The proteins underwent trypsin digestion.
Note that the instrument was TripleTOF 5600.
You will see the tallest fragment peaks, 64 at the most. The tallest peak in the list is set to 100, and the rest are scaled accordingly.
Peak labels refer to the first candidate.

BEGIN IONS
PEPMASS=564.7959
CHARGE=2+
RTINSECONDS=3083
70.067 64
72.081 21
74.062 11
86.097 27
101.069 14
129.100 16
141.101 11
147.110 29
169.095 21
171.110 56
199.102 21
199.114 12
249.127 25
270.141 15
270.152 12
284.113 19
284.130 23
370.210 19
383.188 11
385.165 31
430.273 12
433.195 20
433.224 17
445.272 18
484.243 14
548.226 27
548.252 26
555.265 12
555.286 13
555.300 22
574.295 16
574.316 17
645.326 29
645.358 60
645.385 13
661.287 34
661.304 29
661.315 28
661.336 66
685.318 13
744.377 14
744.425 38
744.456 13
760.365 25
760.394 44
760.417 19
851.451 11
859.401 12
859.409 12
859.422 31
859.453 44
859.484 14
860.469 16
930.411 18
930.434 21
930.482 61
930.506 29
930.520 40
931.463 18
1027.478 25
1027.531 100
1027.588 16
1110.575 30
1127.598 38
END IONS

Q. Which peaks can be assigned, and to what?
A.
m/z 147.11: y1
m/z 445.27: y4
m/z 574.32: y5
m/z 645.36: y6
m/z 744.43: y7
m/z 859.45: y8
m/z 930.48: y9
m/z 1027.53: y10
m/z 199.10: b2
m/z 270.14: b3
m/z 385.17: b4
m/z 484.24: b5
m/z 555.29: b6
m/z 129.10: y1-18
m/z 74.06: a1
m/z 171.11: a2
m/z 383.19: internal-PADV
m/z 70.07: Imm-P
m/z 72.08: Imm-V
m/z 101.07: Imm-Q
m/z 860.47: y8+i

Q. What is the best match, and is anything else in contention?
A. TPADVAEQAVK - 0.99

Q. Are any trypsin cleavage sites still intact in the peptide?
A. Zero missed sites.

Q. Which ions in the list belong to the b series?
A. b2, b3, b4, b5 and b6.

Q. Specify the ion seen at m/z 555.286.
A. The ion at m/z 555.286 is b6, corresponding to the first 6 residues (TPADVA), charge 1+.